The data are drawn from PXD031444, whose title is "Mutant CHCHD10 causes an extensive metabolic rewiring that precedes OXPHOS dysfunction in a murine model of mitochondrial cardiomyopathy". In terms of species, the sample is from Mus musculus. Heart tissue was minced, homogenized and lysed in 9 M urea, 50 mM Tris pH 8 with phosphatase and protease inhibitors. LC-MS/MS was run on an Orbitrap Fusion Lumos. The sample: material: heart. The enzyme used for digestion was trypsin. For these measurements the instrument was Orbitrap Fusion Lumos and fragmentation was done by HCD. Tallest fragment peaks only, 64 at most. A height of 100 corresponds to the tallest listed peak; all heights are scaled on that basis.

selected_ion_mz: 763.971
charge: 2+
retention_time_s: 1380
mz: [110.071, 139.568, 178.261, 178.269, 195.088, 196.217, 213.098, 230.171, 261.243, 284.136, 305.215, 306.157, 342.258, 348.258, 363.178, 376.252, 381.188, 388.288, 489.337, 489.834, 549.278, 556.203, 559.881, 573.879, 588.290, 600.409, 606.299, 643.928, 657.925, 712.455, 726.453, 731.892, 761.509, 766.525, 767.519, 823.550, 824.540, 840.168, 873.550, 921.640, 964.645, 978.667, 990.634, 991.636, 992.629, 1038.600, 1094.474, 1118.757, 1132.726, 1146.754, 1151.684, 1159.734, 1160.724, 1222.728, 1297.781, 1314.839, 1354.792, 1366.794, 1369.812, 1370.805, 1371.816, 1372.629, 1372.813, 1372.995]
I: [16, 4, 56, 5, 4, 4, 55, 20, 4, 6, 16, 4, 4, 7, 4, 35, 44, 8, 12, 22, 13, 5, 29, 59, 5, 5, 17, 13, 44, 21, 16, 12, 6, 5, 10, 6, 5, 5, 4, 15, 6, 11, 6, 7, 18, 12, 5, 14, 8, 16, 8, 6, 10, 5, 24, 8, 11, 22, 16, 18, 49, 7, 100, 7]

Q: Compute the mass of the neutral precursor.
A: 1525.927 Da [(m/z − 1.00728) × 2].

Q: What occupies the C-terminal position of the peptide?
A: Glycine [G].

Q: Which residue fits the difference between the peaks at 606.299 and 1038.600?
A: The residue mass of lysine (K) with a TMTpro tag is 432.302, which matches the gap of 432.301.

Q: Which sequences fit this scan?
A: [TMTpro]-ALK[TMTpro]GPAPAHG, probability 99%

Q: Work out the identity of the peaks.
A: 110.071 -> H immonium, 195.088 -> y2-H2O, 213.098 -> y2, 284.136 -> y3, 305.215 -> intact tag, 306.157 -> internal-PAH, 348.258 -> a1, 363.178 -> y4-H2O, 376.252 -> b1, 381.188 -> y4, 489.337 -> b2, 549.278 -> y6, 573.879 -> b6++, 606.299 -> y7, 657.925 -> b8++, 726.453 -> b9++, 921.640 -> b3, 978.667 -> b4, 1038.600 -> y8, 1118.757 -> a6, 1146.754 -> b6, 1151.684 -> y9, 1314.839 -> b8

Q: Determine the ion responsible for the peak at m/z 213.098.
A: m/z 213.098 is due to y2, that is, the last 2 residues (HG), charge 1+.

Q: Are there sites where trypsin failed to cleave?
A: Missed cleavages: 1; C-terminal to K3.

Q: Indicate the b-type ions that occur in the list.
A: b1, b2, b3, b4, b6, b8 and b9.